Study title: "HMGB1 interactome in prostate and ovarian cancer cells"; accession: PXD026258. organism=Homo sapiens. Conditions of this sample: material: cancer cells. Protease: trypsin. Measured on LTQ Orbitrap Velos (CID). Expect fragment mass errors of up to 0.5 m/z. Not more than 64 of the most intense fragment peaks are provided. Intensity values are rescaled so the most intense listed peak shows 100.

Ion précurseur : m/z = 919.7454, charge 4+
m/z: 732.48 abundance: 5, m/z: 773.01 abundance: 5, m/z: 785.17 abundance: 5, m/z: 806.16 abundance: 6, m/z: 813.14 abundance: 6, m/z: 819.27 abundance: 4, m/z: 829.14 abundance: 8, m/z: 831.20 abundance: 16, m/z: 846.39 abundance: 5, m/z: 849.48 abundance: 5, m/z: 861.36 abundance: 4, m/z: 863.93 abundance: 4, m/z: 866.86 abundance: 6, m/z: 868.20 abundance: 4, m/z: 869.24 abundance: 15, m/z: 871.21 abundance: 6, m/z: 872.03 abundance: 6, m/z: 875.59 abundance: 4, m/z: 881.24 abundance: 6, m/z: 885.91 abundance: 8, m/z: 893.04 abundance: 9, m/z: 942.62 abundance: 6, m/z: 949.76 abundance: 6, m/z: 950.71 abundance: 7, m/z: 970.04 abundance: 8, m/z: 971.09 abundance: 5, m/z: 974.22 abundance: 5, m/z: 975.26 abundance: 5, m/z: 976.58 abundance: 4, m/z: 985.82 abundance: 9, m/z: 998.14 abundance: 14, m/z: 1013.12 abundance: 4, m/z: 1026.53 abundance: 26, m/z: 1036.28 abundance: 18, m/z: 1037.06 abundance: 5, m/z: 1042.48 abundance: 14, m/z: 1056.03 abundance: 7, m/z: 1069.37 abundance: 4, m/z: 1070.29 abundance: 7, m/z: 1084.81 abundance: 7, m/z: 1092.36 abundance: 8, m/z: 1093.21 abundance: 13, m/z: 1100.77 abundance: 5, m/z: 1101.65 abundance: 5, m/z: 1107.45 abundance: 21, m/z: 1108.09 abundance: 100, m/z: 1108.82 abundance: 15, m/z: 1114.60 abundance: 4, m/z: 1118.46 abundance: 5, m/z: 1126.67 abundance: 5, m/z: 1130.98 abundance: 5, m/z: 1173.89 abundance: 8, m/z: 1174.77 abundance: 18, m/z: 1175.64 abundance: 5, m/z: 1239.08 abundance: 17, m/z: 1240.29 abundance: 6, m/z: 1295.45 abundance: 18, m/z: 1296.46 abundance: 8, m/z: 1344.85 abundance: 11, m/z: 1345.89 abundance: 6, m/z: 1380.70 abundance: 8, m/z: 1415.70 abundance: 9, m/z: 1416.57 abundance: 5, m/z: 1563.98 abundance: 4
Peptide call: VGAGAPVYMAAVLEYLTAEILELAGNAARDNKKTR
Est. probability: 0.90
Not ruled out: none in contention
Chemical formula: C162H267N45O50S; Monoisotopic mass: 3674.9454 Da; Matched intensity: 33%; Bond coverage: 6 of 34; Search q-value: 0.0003; Residues the ladder does not order: V1-A5, P6-M9, A10-V12, E14-L16, A18-R35
Peak assignments: 846.39 -> b_9, 985.82 -> y_18++, 1036.28 -> y_19++, 1042.48 -> y_28+++ or y_9-NH3, 1108.09 -> y_30+++, 1239.08 -> y_22++, 1295.45 -> y_23++, 1344.85 -> y_24++ or b_27++, 1415.70 -> y_26++